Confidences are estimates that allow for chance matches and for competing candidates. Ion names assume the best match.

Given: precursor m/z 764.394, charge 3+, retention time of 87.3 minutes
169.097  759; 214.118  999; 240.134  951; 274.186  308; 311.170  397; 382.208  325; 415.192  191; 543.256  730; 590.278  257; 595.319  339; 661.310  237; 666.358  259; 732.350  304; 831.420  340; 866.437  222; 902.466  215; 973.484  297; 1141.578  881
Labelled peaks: y6 590.278, y7 +A 661.310, y8 +A 732.350, y9 +V 831.420, y11 +AA 973.484, y13 +PA 1141.578, b3 +AAA 214.118, b5 +AP 382.208, b8 +AAA 595.319, b9 +A 666.358, internal AP 169.097, internal AAP 240.134, internal AAAP 311.170
Leading candidate: AAAAPAAAAPAASASPAAAVAAAAADDK
Certainty: fairly confident
Monoisotopic mass: 2290.1553 Da
Intensity explained: 79%
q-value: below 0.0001
Protein match: Protein kinase domain-containing protein (CHLRE_10g457700v5, A0A2K3DBM5)
Residues: 333-360
Precursor neutral mass: 2290.160 Da

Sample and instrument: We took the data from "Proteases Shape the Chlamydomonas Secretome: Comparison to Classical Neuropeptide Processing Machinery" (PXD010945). Species of origin: Chlamydomonas reinhardtii. Sample details: material: soluble secretome of mating gametes; extract: SDS-PAGE gel slice, tryptic digest. Digested with trypsin. Measurements were performed with Orbitrap Fusion as the instrument.